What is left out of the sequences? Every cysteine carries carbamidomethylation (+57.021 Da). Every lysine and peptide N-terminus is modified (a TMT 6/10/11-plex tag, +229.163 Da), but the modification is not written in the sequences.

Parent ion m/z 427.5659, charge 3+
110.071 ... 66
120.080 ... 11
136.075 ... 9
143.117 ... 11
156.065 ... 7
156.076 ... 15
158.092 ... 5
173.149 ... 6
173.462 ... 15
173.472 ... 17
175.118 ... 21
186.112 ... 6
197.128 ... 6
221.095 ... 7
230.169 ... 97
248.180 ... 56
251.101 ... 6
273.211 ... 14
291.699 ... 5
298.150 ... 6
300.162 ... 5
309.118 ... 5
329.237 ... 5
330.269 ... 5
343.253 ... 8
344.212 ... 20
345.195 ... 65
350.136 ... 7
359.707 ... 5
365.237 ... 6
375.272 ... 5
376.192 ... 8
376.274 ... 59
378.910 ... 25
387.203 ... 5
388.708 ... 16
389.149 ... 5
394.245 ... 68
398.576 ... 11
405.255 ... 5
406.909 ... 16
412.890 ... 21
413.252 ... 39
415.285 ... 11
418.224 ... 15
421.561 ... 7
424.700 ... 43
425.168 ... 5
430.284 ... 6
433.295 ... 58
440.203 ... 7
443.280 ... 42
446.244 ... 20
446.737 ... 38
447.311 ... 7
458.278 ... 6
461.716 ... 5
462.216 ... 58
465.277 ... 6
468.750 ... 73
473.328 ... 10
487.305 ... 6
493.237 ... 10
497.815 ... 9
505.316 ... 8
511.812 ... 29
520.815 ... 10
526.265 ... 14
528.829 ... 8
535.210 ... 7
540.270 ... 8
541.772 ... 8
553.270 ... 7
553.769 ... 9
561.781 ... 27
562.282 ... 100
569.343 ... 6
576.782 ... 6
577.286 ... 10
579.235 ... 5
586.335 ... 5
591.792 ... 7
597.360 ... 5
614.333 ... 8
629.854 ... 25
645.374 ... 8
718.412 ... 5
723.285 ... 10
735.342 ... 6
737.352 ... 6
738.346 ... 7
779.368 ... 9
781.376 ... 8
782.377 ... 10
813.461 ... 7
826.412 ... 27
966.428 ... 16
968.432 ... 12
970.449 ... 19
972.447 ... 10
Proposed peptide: DTPAPDGK plus a sodium ion in place of a proton (+21.982 Da), site not determined - 0.90
Observed mass: 1279.676 Da
Peak assignments: [(230.169, "intact tag"), (345.195, "b1"), (376.274, "y1"), (415.285, "y2-H2O"), (418.224, "y6²⁺"), (421.561, "precursor-H2O³⁺"), (433.295, "y2"), (446.244, "b2"), (468.750, "y7²⁺"), (586.335, "a4"), (614.333, "b4")]

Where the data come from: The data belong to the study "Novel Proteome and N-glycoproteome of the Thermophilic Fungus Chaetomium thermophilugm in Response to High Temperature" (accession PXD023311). Sample origin: Thermochaetoides thermophila. Sample details: strain: CGMCC 3.17990; material: mycelium; medium: CCM medium; time: 3 days growth; temperature: 30, 50 and 55 °C mixed in one TMT set; fraction: 5. Proteolysis was carried out with trypsin. The instrument in this experiment was Q Exactive Plus; ions were fragmented by HCD.